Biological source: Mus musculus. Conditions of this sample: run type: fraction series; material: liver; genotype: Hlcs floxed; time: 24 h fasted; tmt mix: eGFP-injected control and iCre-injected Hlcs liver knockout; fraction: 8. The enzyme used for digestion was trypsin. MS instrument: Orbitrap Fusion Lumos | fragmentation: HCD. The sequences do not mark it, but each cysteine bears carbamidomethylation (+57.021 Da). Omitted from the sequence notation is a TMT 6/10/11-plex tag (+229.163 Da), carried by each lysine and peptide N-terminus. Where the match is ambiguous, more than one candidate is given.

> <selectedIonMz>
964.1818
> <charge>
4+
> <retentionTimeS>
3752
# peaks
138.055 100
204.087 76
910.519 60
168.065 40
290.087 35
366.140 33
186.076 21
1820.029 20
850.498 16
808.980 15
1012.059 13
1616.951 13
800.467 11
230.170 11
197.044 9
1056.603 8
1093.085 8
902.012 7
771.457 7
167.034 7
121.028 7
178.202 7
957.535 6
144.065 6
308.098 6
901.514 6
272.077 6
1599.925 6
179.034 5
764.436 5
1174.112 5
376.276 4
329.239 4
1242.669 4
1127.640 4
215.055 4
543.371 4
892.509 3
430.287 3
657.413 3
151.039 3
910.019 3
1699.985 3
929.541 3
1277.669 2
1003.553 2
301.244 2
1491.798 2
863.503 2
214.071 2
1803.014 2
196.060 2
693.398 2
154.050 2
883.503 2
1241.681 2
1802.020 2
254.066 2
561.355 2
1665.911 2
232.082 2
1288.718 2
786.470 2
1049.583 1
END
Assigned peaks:
y1 +K: 376.276
y3 +AN: 561.355
y9: 1288.718
b1 +V: 329.239
b2 +T: 430.287
b3 +I: 543.371
b4 +N: 657.413
b5 +N: 771.457
b6 +W: 957.535
b7 +V: 1056.603
b8 +A: 1127.640
b9 +N: 1241.681
a1: 301.244
a6: 929.541
HexNAc fragment: 138.055
HexNAc fragment: 144.065
HexNAc-2H2O: 168.065
HexNAc-H2O: 186.076
HexNAc: 204.087
NeuGc-H2O: 290.087
NeuGc: 308.098
HexHexNAc: 366.140
Y0²⁺: 808.980
Y1²⁺: 910.519
Y2²⁺: 1012.059
Y3²⁺: 1093.085
Y4²⁺: 1174.112
Y0: 1616.951
Y1: 1820.029
cleaved tag: 230.170
Interpretation: VTINNWVAN(HexNAc4Hex5NeuGc2)K (probable)
Molecular formula: C152[13C]8H259N23[15N]2O82 | Theoretical neutral mass: 3852.7074 Da | Precursor error: -2.4 ppm | From protein: Antithrombin-III (Serpinc1, P32261) | Order not fixed by the main ion series: none